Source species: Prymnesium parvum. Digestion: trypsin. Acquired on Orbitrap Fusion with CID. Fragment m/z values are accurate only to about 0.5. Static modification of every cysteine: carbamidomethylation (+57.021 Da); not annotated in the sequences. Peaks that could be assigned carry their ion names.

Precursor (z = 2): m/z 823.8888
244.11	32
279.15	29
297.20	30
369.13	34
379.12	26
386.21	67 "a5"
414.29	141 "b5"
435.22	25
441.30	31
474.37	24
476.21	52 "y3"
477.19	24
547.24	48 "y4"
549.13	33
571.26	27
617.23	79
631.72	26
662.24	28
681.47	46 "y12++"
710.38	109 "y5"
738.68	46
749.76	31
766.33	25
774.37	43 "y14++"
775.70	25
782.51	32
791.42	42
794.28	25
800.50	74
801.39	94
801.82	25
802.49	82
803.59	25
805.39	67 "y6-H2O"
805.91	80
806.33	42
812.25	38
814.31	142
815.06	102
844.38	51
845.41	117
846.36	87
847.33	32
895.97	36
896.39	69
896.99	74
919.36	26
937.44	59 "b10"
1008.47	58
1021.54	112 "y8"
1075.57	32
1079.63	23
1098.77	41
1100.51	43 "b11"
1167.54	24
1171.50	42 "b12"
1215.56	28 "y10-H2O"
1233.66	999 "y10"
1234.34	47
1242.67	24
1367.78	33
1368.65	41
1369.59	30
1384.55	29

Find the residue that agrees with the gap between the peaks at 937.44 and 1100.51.
The distance between the peaks is 163.07, which fits the residue mass of tyrosine (Y), 163.06.

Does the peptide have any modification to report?
None.

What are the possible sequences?
VADGAPDPTIYAWDR (prob. 99%)

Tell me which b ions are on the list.
b5, b10, b11 and b12.